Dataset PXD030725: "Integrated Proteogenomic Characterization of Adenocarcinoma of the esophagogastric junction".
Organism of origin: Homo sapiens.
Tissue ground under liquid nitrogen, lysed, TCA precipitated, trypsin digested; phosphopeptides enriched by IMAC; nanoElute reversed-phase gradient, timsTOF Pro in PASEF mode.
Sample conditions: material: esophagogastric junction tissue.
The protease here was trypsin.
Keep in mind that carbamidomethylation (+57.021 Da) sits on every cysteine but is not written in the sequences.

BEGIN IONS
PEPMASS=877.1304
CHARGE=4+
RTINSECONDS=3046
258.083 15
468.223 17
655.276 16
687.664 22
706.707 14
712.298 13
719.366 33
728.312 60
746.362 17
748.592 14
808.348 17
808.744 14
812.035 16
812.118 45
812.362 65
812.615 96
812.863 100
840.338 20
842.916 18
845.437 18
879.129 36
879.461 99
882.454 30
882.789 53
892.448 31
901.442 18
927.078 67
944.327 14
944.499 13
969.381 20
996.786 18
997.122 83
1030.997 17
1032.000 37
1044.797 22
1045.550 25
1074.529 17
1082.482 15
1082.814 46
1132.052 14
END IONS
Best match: EMPCPLPCDEESPEAELHNHGIQINSCSVR
Estimated confidence: 60%
Next best: none found
Neutral mass: 3504.492 Da
Peak assignments: {"687.664": "y18+++", "728.312": "b6", "812.118": "y28++++", "812.362": "y28++++ M+1", "812.615": "y28++++ M+2", "812.863": "y28++++ M+3", "996.786": "y26+++", "1030.997": "y18++", "1074.529": "y19++", "1082.482": "y28+++", "1082.814": "y28+++ M+1"}